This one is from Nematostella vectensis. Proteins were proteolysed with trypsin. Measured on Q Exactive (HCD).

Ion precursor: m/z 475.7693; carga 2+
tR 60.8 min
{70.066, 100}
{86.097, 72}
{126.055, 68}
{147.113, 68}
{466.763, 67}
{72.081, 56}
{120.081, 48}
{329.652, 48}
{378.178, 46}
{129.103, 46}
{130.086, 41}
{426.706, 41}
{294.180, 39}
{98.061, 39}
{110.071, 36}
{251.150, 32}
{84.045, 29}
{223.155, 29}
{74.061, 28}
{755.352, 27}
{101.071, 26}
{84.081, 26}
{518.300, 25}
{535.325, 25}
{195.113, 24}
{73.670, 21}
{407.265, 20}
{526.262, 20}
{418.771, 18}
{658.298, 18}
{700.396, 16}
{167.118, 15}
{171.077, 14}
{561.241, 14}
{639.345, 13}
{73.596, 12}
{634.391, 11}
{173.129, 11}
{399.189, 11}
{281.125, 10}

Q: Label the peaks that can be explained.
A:
72.081: V immonium
74.061: T immonium
84.045: Q-17 immonium
84.081: K-17 immonium
86.097: L/I immonium
101.071: a1
120.081: F immonium
129.103: y1-18
130.086: y1-17
147.113: y1
294.180: y2
399.189: b4-17
407.265: y3
466.763: precursor-18(2+)
518.300: y4-17
526.262: b5-18
535.325: y4
634.391: y5
639.345: b6-18

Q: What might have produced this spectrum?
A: QSTVQLFK
Confidence: confident, 99%

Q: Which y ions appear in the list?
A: y1, y2, y3, y4 and y5.

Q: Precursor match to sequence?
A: Error in ppm: +0.8 (calculated m/z 475.7689).

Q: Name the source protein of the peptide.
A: 60S ribosomal protein L7a (NEMVEDRAFT_v1g236492, A7RN14), residues 90 to 97.